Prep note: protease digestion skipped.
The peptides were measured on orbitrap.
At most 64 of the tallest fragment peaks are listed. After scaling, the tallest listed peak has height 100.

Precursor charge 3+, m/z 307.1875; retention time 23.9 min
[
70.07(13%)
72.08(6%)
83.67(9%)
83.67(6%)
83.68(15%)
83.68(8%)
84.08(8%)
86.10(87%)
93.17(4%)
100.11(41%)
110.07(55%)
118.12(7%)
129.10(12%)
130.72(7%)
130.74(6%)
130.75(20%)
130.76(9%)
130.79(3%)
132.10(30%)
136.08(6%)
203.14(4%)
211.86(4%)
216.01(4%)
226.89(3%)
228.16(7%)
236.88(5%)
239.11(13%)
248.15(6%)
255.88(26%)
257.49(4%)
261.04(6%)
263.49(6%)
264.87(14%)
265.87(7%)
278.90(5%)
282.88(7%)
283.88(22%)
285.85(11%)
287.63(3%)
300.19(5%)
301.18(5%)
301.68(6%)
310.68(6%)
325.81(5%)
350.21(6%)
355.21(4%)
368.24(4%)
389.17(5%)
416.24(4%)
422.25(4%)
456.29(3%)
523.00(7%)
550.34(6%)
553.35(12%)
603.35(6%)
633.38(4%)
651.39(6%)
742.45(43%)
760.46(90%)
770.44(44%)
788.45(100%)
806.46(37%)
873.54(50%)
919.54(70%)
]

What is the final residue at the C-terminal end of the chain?
The residue is leucine or isoleucine (L/I).

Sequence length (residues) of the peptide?
8 residues in total.

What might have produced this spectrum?
HTKPRPAL - near certain

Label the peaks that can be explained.
70.07 imm P, 84.08 imm K-NH3, 86.10 imm L/I, 110.07 imm H, 132.10 y1, 203.14 y2, 239.11 b2, 300.19 y3, 301.18 precursor-H2O+++, 301.68 b5-H2O++, 310.68 b5++, 350.21 b6-H2O++, 422.25 internal PRPA, 456.29 y4, 553.35 y5, 760.46 a7, 770.44 b7-H2O, 788.45 b7, 919.54 precursor

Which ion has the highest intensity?
The ion observed at m/z 788.45 is b7. It represents the first 7 residues (HTKPRPA), charge 1+.

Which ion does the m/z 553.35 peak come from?
The ion y5 gives the peak at m/z 553.35; it corresponds to the last 5 residues (PRPAL), charge 1+.

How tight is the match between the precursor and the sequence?
The m/z should be 307.1873 in theory, so the error is +0.8 ppm.

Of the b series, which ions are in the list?
b2, b5 and b7.